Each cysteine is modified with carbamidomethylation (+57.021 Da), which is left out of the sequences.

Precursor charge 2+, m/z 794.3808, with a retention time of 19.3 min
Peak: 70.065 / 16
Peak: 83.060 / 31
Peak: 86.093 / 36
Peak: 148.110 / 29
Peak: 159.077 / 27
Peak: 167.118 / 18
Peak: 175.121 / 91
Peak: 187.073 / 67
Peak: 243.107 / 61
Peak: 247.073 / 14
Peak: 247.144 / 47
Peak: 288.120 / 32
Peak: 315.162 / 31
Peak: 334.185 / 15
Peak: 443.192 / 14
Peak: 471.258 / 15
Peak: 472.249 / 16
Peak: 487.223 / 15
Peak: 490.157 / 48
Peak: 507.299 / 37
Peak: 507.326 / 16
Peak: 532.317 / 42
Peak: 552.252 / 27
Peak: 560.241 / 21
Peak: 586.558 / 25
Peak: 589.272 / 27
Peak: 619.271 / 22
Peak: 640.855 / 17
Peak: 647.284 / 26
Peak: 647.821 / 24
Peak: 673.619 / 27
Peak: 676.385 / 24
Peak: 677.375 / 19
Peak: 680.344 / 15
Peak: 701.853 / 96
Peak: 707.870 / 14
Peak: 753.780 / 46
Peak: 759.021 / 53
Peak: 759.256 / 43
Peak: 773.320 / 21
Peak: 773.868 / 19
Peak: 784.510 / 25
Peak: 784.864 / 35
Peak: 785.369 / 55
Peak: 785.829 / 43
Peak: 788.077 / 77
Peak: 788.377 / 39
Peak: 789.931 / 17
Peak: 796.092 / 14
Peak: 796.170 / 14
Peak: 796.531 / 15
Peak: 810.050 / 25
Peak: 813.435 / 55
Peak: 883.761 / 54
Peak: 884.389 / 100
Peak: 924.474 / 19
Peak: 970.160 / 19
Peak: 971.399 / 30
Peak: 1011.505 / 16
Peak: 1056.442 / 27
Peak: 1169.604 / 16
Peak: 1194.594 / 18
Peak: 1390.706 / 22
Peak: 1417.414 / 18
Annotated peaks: [(175.121, "y1"), (187.073, "b2"), (813.435, "y7"), (785.369, "precursor-18(2+)"), (532.317, "y4"), (288.120, "b3"), (159.077, "a2"), (1056.442, "b10"), (676.385, "y6"), (924.474, "y8-17"), (1169.604, "y10"), (70.065, "immonium P"), (471.258, "y8(2+)")]
Sequences that fit: {"GETMDLQHGSPFLR": "very strong"}
Mods: none; Matched intensity: 24%; Cleavages seen: 8 of 13; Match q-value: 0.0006; Protein match: L-lactate dehydrogenase (LDHAL6B, A0A9L0SXS2); Protein positions: 101-114; Species: Equus caballus; Measured neutral mass: 1586.747 Da; Order taken from the database: G1-E2, D5-L6, G9-S10, P11-L13

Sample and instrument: organism=Equus caballus. Sample conditions: material: spermatozoa; method: reversed-phase UHPLC, positive ESI, Q-TOF, auto MS/MS, label-free. The protease used was trypsin. Fragmentation = CID.